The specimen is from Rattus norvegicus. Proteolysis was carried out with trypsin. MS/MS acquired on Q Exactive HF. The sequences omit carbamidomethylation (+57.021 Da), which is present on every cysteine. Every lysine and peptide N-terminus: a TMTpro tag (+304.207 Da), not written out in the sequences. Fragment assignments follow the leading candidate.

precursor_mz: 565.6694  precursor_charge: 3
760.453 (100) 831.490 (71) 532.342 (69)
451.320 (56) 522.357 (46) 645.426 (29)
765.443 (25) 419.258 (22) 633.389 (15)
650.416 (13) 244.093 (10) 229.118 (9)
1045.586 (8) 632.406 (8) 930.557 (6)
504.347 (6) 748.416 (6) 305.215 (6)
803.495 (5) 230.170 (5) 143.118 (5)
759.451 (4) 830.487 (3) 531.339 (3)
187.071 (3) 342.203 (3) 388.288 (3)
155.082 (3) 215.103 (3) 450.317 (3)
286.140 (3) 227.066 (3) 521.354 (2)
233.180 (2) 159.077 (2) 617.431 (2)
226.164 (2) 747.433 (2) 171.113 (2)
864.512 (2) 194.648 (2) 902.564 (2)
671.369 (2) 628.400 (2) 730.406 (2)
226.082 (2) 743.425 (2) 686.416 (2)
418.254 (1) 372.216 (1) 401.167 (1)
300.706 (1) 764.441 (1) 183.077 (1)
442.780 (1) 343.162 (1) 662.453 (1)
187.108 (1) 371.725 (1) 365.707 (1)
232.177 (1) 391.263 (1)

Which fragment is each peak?
451.320: y1
226.164: y1++
522.357: y2
650.416: y3
765.443: y4
864.512: y5
419.258: b1
532.342: b2
645.426: b3
760.453: b4
831.490: b5
930.557: b6
1045.586: b7
632.406: y3-H2O
633.389: y3-NH3
747.433: y4-H2O
748.416: y4-NH3
628.400: b3-NH3
743.425: b4-NH3
391.263: a1
504.347: a2
617.431: a3
803.495: a5
902.564: a6
143.118: internal AV-CO
159.077: internal DA-CO
171.113: internal AV
187.071: internal DA
187.108: internal VD-CO
215.103: internal VD
229.118: internal LD
244.093: internal DQ
286.140: internal DAV
342.203: internal LLD
343.162: internal VDQ
401.167: internal DAVD
305.215: whole tag

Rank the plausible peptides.
NLLDAVDQAK - near certain

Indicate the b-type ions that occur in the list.
b1, b2, b3, b4, b5, b6 and b7.

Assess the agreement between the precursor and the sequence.
Calculated m/z 565.6693 implies an error of +0.2 ppm.

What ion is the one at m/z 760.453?
m/z: 760.453 | Ion: b4 | Description: the first 4 residues (NLLD), charge 1+